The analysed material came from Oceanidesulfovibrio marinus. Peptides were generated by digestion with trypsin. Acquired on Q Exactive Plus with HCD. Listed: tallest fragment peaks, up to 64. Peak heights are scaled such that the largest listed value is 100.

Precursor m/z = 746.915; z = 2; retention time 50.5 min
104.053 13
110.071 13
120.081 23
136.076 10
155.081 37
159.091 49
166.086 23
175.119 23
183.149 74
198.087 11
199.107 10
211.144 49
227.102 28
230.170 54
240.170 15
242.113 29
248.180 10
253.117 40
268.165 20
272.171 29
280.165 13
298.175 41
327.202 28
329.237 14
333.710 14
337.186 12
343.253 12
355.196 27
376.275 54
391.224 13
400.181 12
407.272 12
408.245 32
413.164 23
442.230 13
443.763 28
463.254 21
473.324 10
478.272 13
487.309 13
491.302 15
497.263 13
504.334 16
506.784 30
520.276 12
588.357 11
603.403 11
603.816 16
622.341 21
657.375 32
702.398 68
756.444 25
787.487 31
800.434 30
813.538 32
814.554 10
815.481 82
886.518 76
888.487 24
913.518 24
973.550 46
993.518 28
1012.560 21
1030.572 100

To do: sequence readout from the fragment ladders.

Precursor at m/z 746.915 and 2+, hence neutral mass 1491.815 Da.

y ladder from the C-terminus, baseline water + proton = 19.018:
y1 166.086: +147.068 = F
y2 253.117: +87.031 = S
y4 463.254: +210.137 = perhaps L/I + P (order unknown)
y5 520.276: +57.022 = G
From the final y ion to the whole peptide (MH+): 972.55 = residues left unassigned

b series | from N-terminus | start H+ (1.007):
b1 329.237: +328.230 = V with the terminal +229.16
b3 487.309: +158.072 = perhaps A + S, or G + T (order unknown)
b4 588.357: +101.048 = T
b ion 702.398: +114.041 = a mass that would fit N, or G + G
b ion 815.481: +113.083 = L/I
b ion 886.518: +71.037 = A
b ion 973.550: +87.032 = S
b ion 1030.572: +57.022 = G

These singly charged ions give only part of the sequence: (+229.16)-V<158.072>T<114.041>LASG<210.137>SF. Any L could be I.

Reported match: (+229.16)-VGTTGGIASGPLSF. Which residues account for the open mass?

158.072: GT, 158.069 by calculation
114.041: GG, 114.043 by calculation
210.137: PL, 210.137 by calculation
Its calculated mass is 1491.814 Da, and the precursor gives 1491.815.

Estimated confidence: 0.99
Peak labels: y1+ 166.086, y2+ 253.117, y4+ 463.254, y5+ 520.276, b1+ 329.237, b3+ 487.309, b4+ 588.357, b6+ 702.398, b7+ 815.481, b8+ 886.518, b9+ 973.550, b10+ 1030.572, b10-H2O+ 1012.560, a7+ 787.487, int(SGP) 242.113, int(GPL) 268.165, int(PLS-H2O) 280.165, int(PLS) 298.175, int(SGPL) 355.196, Imm-F 120.081, tag ion 230.170